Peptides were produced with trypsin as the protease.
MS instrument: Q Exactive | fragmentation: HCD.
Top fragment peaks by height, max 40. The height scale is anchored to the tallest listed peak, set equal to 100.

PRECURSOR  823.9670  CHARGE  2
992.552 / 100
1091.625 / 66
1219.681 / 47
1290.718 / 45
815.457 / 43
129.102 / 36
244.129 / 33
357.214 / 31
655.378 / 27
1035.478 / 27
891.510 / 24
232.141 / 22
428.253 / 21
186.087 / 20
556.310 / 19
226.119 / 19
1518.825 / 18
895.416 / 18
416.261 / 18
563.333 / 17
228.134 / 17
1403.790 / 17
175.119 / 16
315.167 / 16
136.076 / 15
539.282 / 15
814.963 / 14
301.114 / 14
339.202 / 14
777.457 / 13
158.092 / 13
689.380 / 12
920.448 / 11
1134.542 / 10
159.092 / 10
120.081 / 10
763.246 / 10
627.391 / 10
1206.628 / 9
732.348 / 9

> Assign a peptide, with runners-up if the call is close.
KDIAQVTNTLFALGR (confident)

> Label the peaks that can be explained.
175.12 = y1, 232.14 = y2, 416.26 = y4, 563.33 = y5, 777.46 = y7, 891.51 = y8, 992.55 = y9, 1091.63 = y10, 1219.68 = y11, 1290.72 = y12, 1403.79 = y13, 1518.83 = y14, 244.13 = b2, 357.21 = b3, 428.25 = b4, 556.31 = b5, 655.38 = b6, 158.09 = y1-NH3, 226.12 = b2-H2O, 339.20 = b3-H2O, 539.28 = b5-NH3, 814.96 = precursor-H2O 2+, 815.46 = precursor-NH3 2+, 228.13 = int QV, 315.17 = int VTN, 120.08 = Imm-F
Probably co-isolated: NADMSEDMQQDAVDC[Carbamidomethyl]ATQAIEK/3 at m/z 824.01, with 186.09 = b2, 301.11 = b3, 689.38 = y6, 920.45 = y8, 1035.48 = y9, 1134.54 = y10